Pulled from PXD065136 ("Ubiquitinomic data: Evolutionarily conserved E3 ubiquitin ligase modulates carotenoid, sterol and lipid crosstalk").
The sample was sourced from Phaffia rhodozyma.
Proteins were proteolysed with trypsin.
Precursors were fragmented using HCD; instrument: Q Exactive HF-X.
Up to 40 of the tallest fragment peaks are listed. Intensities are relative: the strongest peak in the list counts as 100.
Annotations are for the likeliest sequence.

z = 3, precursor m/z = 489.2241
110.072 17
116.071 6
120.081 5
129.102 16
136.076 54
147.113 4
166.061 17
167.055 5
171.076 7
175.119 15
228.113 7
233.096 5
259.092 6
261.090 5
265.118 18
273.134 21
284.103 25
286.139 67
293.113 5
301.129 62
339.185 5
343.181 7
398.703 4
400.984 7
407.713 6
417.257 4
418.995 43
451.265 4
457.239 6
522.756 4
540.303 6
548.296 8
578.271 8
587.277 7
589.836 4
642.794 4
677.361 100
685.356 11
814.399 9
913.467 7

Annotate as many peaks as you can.
mz,ion
136.076,Imm-Y
265.118,a2
110.072,Imm-H
175.119,y1
685.356,y4
814.399,y5
548.296,y3
578.271,y8-H2O 2+
343.181,y4 2+
587.277,y8 2+
913.467,y6
457.239,y6 2+
293.113,b2
522.756,y7 2+
642.794,y9-H2O 2+
417.257,y2

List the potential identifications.
YEEMVEHMK[GG]R
Reliability: very high, 99%
Competing matches: none close